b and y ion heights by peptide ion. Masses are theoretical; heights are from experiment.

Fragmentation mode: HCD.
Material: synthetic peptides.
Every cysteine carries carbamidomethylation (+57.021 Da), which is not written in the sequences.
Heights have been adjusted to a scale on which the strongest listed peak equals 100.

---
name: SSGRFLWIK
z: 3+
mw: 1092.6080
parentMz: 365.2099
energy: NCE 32
x: [147.113, 175.071, 194.601, 260.197, 388.194, 446.276, 460.279, 503.795, 535.262, 559.360, 648.346, 706.429]
y: [100, 15, 1, 33, 12, 23, 16, 16, 5, 3, 6, 2]
ann: ["y(1)", "b(2)", "b(4)^2+", "y(2)", "b(4)", "y(3)", "y(7)^2+", "y(8)^2+", "b(5)", "y(4)", "b(6)", "y(5)"]

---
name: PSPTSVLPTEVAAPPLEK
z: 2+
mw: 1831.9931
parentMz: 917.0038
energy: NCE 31
x: [147.113, 185.092, 276.155, 282.145, 383.193, 389.239, 470.225, 486.292, 569.293, 576.319, 583.345, 654.382, 682.377, 725.419, 824.488, 824.961, 868.477, 953.530, 1054.578, 1108.589, 1151.631, 1179.626, 1250.663, 1264.715, 1363.783, 1450.815, 1551.863]
y: [5, 7, 3, 2, 17, 1, 7, 8, 17, 3, 100, 21, 19, 8, 4, 10, 2, 2, 2, 3, 61, 2, 3, 18, 4, 4, 3]
ann: ["y(1)", "b(2)", "y(2)", "b(3)", "b(4)", "y(3)", "b(5)", "y(4)", "b(6)", "y(11)^2+", "y(5)", "y(6)", "b(7)", "y(7)", "y(8)", "y(16)^2+", "y(17)^2+", "y(9)", "y(10)", "b(11)", "y(11)", "b(12)", "b(13)", "y(12)", "y(13)", "y(14)", "y(15)"]

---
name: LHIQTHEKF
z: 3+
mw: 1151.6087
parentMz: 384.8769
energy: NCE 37
x: [166.086, 251.150, 280.645, 294.181, 364.234, 423.224, 492.293, 560.283, 661.330, 789.389]
y: [50, 100, 2, 17, 12, 9, 2, 13, 6, 4]
ann: ["y(1)", "b(2)", "y(4)^2+", "y(2)", "b(3)", "y(3)", "b(4)", "y(4)", "y(5)", "y(6)"]

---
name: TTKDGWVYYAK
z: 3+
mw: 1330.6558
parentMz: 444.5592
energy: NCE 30
x: [147.113, 203.103, 218.150, 272.642, 381.213, 544.277, 565.287, 643.345, 689.325, 788.394, 886.446, 1001.473]
y: [58, 5, 56, 9, 58, 100, 5, 34, 33, 8, 5, 14]
ann: ["y(1)", "b(2)", "y(2)", "y(4)^2+", "y(3)", "y(4)", "y(9)^2+", "y(5)", "b(6)", "b(7)", "y(7)", "y(8)"]

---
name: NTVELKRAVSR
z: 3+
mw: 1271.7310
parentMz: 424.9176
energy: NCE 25
x: [175.119, 216.098, 262.151, 294.682, 315.166, 358.730, 415.272, 421.248, 432.257, 479.793, 529.327, 579.851]
y: [4, 12, 1, 2, 2, 3, 10, 1, 1, 51, 100, 30]
ann: ["y(1)", "b(2)", "y(2)", "y(5)^2+", "b(3)", "y(6)^2+", "y(7)^2+", "b(7)^2+", "y(4)", "y(8)^2+", "y(9)^2+", "y(10)^2+"]

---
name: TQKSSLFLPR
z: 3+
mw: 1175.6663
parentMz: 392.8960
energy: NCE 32
x: [136.589, 175.119, 193.132, 230.114, 266.640, 266.666, 272.172, 323.208, 358.208, 385.256, 445.241, 474.287, 532.324, 732.440, 792.425, 819.472]
y: [3, 42, 1, 14, 1, 1, 100, 1, 2, 51, 3, 2, 80, 5, 2, 11]
ann: ["y(2)^2+", "y(1)", "y(3)^2+", "b(2)", "b(5)^2+", "y(4)^2+", "y(2)", "y(5)^2+", "b(3)", "y(3)", "b(4)", "y(8)^2+", "y(4)", "y(6)", "b(7)", "y(7)"]

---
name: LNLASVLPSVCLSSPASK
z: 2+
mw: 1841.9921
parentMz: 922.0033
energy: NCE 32
x: [147.113, 228.134, 341.218, 402.235, 489.267, 499.287, 576.299, 598.356, 689.383, 849.413, 948.482, 1132.567, 1245.651, 1431.751]
y: [16, 53, 34, 14, 7, 7, 12, 8, 7, 15, 11, 100, 33, 16]
ann: ["y(1)", "b(2)", "b(3)", "y(4)", "y(5)", "b(5)", "y(6)", "b(6)", "y(7)", "y(8)", "y(9)", "y(11)", "y(12)", "y(14)"]

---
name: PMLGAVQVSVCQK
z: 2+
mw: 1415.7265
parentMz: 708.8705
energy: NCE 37
x: [147.113, 229.101, 275.171, 342.185, 399.206, 435.202, 470.243, 534.270, 569.312, 621.302, 697.370, 720.371, 796.439, 848.429, 883.471, 947.498, 1018.535, 1075.556, 1188.641, 1319.681]
y: [9, 100, 11, 18, 12, 68, 20, 20, 11, 57, 7, 32, 1, 18, 1, 19, 8, 31, 18, 5]
ann: ["y(1)", "b(2)", "y(2)", "b(3)", "b(4)", "y(3)", "b(5)", "y(4)", "b(6)", "y(5)", "b(7)", "y(6)", "b(8)", "y(7)", "b(9)", "y(8)", "y(9)", "y(10)", "y(11)", "y(12)"]

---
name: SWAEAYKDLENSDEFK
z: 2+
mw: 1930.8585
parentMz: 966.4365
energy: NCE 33
x: [147.113, 274.119, 294.181, 345.156, 423.224, 474.198, 476.214, 538.251, 545.235, 612.791, 625.283, 694.322, 708.299, 729.841, 739.326, 794.362, 819.850, 829.881, 836.394, 868.368, 922.921, 951.421, 981.452, 1064.505, 1096.479, 1193.547, 1224.574, 1307.590, 1387.638, 1458.675, 1509.649, 1587.717, 1638.692, 1658.754]
y: [30, 100, 61, 47, 20, 26, 2, 13, 20, 7, 13, 7, 7, 10, 30, 16, 2, 32, 2, 19, 8, 16, 30, 8, 55, 8, 47, 3, 40, 24, 7, 12, 7, 11]
ann: ["y(1)", "b(2)", "y(2)", "b(3)", "y(3)", "b(4)", "b(8)^2+", "y(4)", "b(5)", "y(10)^2+", "y(5)", "y(11)^2+", "b(6)", "y(12)^2+", "y(6)", "y(13)^2+", "b(14)^2+", "y(14)^2+", "b(7)", "y(7)", "y(15)^2+", "b(8)", "y(8)", "b(9)", "y(9)", "b(10)", "y(10)", "b(11)", "y(11)", "y(12)", "b(13)", "y(13)", "b(14)", "y(14)"]

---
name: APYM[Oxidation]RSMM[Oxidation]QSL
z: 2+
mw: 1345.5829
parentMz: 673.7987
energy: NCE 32
x: [132.102, 169.097, 219.134, 332.160, 347.193, 427.188, 494.228, 500.706, 564.735, 608.251, 635.297, 638.280, 722.329, 853.370, 868.402, 1000.405, 1015.437, 1128.464, 1178.500]
y: [59, 77, 100, 21, 18, 18, 12, 45, 72, 30, 20, 68, 15, 45, 24, 74, 31, 27, 62]
ann: ["y(1)", "b(2)", "y(2)", "b(3)", "y(3)", "b(7)^2+", "y(4)", "b(8)^2+", "b(9)^2+", "b(10)^2+", "b(5)", "y(10)^2+", "b(6)", "b(7)", "y(7)", "b(8)", "y(8)", "b(9)", "y(9)"]

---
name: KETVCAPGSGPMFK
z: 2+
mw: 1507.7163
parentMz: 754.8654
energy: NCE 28
x: [147.113, 258.145, 294.181, 359.193, 458.261, 522.274, 579.296, 689.329, 820.402, 891.439, 1150.538, 1215.550, 1251.586, 1362.618, 1380.629]
y: [21, 11, 17, 28, 11, 11, 12, 33, 100, 32, 18, 13, 29, 9, 20]
ann: ["y(1)", "b(2)", "y(2)", "b(3)", "b(4)", "y(4)", "y(5)", "b(6)", "y(8)", "y(9)", "y(11)", "b(12)", "y(12)", "b(13)", "y(13)"]

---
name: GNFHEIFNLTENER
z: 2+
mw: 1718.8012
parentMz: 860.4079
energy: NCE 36
x: [172.072, 175.119, 304.162, 319.140, 418.204, 456.199, 547.247, 585.242, 648.295, 698.326, 701.341, 761.379, 845.394, 875.422, 959.437, 1022.490, 1072.521, 1135.574, 1264.617, 1401.676]
y: [19, 29, 6, 4, 22, 37, 9, 63, 26, 15, 12, 20, 4, 41, 3, 100, 1, 82, 75, 14]
ann: ["b(2)", "y(1)", "y(2)", "b(3)", "y(3)", "b(4)", "y(4)", "b(5)", "y(5)", "b(6)", "y(11)^2+", "y(6)", "b(7)", "y(7)", "b(8)", "y(8)", "b(9)", "y(9)", "y(10)", "y(11)"]